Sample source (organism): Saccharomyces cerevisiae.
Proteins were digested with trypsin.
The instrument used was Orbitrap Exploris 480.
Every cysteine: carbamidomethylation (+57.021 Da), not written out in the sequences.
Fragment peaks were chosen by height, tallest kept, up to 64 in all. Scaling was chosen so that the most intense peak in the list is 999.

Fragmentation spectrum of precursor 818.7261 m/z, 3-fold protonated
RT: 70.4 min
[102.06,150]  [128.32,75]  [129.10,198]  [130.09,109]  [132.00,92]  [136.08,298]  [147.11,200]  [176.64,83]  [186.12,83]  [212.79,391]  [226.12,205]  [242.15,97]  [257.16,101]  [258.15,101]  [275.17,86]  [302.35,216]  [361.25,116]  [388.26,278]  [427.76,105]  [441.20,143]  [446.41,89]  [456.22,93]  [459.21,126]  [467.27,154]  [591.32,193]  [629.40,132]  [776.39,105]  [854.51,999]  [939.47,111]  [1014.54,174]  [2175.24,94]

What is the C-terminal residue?
Lysine [K].

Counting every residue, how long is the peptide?
Number of residues: 20.

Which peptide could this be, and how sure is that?
GKEYINAYEEENCPQLQLQK
Confidence: near certain

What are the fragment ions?
147.11 -> y_1; 275.17 -> y_2; 388.26 -> y_3; 629.40 -> y_5; 854.51 -> y_7; 427.76 -> y_7++; 1014.54 -> y_8; 186.12 -> b_2; 591.32 -> b_5; 776.39 -> b_7; 939.47 -> b_8; 129.10 -> y_1-H2O; 130.09 -> y_1-NH3; 257.16 -> y_2-H2O; 258.15 -> y_2-NH3; 226.12 -> PQ internal; 242.15 -> QL internal; 102.06 -> imm E; 136.08 -> imm Y

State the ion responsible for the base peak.
The peak at m/z 854.51 is y_7: the last 7 residues (PQLQLQK), charge 1+.

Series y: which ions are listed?
y1, y2, y3, y5, y7 and y8.

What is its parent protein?
Lysine--tRNA ligase, mitochondrial (MSK1, P32048), residues 485 to 504.

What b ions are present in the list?
b2, b5, b7 and b8.